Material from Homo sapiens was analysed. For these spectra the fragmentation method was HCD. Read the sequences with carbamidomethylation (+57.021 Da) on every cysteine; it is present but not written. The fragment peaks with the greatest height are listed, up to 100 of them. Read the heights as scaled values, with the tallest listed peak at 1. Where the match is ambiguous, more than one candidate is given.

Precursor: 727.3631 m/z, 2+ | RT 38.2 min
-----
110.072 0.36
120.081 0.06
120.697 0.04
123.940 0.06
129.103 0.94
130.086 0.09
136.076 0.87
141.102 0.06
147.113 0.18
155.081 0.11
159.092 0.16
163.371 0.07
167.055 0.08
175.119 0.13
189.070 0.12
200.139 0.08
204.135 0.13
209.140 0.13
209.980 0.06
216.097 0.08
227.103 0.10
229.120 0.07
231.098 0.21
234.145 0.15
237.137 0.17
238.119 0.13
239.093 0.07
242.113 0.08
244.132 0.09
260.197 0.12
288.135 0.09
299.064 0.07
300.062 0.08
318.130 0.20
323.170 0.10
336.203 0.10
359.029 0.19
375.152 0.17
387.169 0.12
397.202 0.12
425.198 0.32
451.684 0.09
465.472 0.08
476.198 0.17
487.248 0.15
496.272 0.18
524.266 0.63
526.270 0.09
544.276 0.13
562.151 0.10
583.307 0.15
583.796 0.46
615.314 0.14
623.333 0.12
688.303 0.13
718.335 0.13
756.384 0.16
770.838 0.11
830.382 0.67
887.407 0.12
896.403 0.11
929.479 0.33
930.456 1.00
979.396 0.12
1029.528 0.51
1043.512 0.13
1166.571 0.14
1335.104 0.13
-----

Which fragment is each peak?
y1 (147.113) | y2 (204.135) | y5 (487.248) | y6 (544.276) | y7 (615.314) | y10 (930.456) | y11 (1029.528) | y12 (1166.571) | y12++ (583.796) | b2 (189.070) | b3 (288.135) | b4 (425.198) | b5 (524.266) | b6 (623.333) | y1-H2O (129.103) | y1-NH3 (130.086) | y6-H2O (526.270) | a4 (397.202) | a5 (496.272) | internal VHV (336.203) | imm H (110.072)

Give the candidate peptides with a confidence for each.
* GMVHVVSQ(deam)AGGPEGK | 99%